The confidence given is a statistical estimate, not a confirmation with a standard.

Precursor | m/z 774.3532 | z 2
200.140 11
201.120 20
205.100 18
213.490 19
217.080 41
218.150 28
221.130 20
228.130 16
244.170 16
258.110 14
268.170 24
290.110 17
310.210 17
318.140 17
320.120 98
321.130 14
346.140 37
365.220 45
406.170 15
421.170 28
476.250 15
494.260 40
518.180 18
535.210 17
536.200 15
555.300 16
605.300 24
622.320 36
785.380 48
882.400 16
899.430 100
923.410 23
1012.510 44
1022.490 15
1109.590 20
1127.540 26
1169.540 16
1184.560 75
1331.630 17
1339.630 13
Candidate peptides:
1. DTFGDINYQEFAK (prob. 0.99)
Calculated mass: 1546.6940 Da | Cleavage: one end was not made by the enzyme | Residues the ladder does not order: D1-T2, A12-K13
What each peak is: 200.140 is y2-H2O, 201.120 is y2-NH3, 217.080 is b2, 218.150 is y2, 258.110 is int QE, 346.140 is b3-H2O, 365.220 is y3, 406.170 is int NYQ, 421.170 is b4, 476.250 is y4-H2O, 494.260 is y4, 536.200 is b5, 605.300 is y5-NH3, 622.320 is y5, 785.380 is y6, 882.400 is y7-NH3, 899.430 is y7, 1012.510 is y8, 1127.540 is y9, 1184.560 is y10, 1331.630 is y11

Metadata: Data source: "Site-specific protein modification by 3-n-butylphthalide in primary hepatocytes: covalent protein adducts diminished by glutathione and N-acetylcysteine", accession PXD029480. The sample was taken from Rattus norvegicus. The protein sample was treated with trypsin for digestion. Mass spectrometer used: Q Exactive HF-X.